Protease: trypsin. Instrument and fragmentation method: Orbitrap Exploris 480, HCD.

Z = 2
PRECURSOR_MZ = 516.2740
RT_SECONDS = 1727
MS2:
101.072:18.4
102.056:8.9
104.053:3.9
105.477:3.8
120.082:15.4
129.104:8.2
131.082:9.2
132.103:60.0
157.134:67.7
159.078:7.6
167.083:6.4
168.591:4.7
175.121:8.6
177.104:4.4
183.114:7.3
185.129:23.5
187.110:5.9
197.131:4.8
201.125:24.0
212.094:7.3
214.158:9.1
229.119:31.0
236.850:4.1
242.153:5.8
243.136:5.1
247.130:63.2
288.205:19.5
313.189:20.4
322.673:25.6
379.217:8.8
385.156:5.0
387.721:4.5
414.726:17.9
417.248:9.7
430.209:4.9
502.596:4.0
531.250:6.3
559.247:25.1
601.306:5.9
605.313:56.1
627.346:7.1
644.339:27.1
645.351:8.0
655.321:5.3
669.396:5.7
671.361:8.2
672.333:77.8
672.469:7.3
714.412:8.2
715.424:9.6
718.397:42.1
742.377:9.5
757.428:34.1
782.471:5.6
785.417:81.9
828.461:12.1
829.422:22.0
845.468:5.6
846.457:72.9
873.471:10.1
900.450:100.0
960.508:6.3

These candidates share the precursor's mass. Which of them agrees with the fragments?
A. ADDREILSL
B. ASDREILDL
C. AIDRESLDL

B; ASDREILDL. Ion matches (b and y): 4 for A, 10 for B and 7 for C.

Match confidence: 99%
Peak annotations:
102.06  imm E
131.08  a2
132.10  y1
159.08  b2
229.12  y2-H2O
247.13  y2
430.21  b4
559.25  b5
644.34  a6
672.33  b6
757.43  a7
785.42  b7
873.47  y7
900.45  b8
960.51  y8